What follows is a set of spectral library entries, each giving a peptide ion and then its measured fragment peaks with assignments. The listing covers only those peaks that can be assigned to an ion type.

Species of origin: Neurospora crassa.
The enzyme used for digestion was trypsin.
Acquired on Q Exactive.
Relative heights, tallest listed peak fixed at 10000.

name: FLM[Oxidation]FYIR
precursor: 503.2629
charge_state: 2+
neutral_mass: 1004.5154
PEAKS
120.081;10000 [immonium F]
681.374;5757 [y5-CH4SO]
233.166;3840 [a2]
598.336;2996 [y4]
175.120;2747 [y1]
136.076;1381 [immonium Y]
745.374;1284 [y5]
451.267;997 [y3]
794.458;994 [y6-CH4SO]
288.204;786 [y2]
261.160;756 [b2]
271.178;552 [y2-NH3]
434.243;487 [y3-NH3]
158.093;477 [y1-NH3]
311.139;341 [int FY]
344.199;291 [b3-CH4SO]
283.145;279 [int FY-CO]
458.176;265 [int M[Oxidation]FY]
408.197;158 [b3]
858.451;136 [y6]
$$$$
How sure: confident, 99%

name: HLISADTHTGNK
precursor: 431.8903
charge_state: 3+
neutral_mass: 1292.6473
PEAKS
110.072;10000 [immonium H]
129.103;3979 [y1-H2O]
251.151;3711 [b2]
223.156;3264 [a2]
419.225;1470 [y4]
239.115;1444 [int TH]
346.224;1061 [b3-H2O]
130.087;924 [y1-NH3]
147.113;844 [y1]
930.432;626 [y9]
637.328;598 [b6]
278.648;485 [y5++]
657.330;292 [y6]
131.082;292 [y2++]
556.286;292 [y5]
159.076;291 [int SA]
364.236;288 [b3]
201.124;257 [int IS]
318.178;221 [y3]
772.352;221 [y7]
173.130;199 [int IS-CO]
329.169;185 [y6++]
456.715;168 [y9-H2O++]
410.176;166 [int HTGN]
$$$$
How sure: confident, 99%